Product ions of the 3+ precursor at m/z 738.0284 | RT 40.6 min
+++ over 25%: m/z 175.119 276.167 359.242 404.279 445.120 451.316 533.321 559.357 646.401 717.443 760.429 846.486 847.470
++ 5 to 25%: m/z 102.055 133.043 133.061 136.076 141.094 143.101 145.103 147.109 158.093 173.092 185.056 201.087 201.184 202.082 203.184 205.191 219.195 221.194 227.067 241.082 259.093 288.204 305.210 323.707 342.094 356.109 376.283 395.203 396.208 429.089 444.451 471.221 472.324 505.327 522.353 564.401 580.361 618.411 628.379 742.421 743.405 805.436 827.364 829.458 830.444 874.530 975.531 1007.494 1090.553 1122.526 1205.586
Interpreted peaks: 175.119: y1+ +R, 288.204: y2+ +L, 359.242: y3+ +A, 472.324: y4+ +L, 559.357: y5+ +S, 760.429: y7+ +NS, 847.470: y8+ +S, 1007.494: y9+ +C(+57.02), 1122.526: y10+ +D, 404.279: b1+ +(+304.21)-V, 533.321: b2+ +E, 646.401: b3+ +L, 717.443: b4+ +A, 846.486: b5+ +E, 975.531: b6+ +E, 1090.553: b7+ +D, 1205.586: b8+ +D, 158.093: y1-NH3+, 742.421: y7-H2O+, 743.405: y7-NH3+, 829.458: y8-H2O+, 830.444: y8-NH3+, 376.283: a1+, 505.327: a2+, 618.411: a3+, 173.092: int(AE-CO), 201.087: int(AE), 202.082: int(SN), 241.082: int(EE-H2O), 259.093: int(EE), 102.055: imm(E), 133.043: imm(C(cam)), 305.210: tag ion
Proposed peptide: (+304.21)-VELAEEDDC(+57.02)SNSSLALR 99%
Modifications: an iTRAQ 8-plex tag on the N-terminus and carbamidomethylation on C9 | Elemental formula: C83[13C]7H150N25[15N]O36S | Calculated mass: 2211.0632 Da | Precursor mass error: +0.1 ppm | Explained intensity: 70% | Backbone bonds with an ion: 15 of 16 | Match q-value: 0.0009 | From protein: Serine/threonine-protein kinase WNK3 (Wnk3, A0A1W2Q671) | Residues: 412-428 | Precursor neutral mass: 2211.063 Da | Stretches of unproven order: N11-S12

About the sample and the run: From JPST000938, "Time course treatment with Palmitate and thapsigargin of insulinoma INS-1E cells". The biological material was derived from Rattus rattus. Conditions of this sample: material: INS-1E insulinoma cells; strain: INS-1E. Proteins were proteolysed with trypsin. Data were collected with HCD fragmentation on LTQ Orbitrap Velos.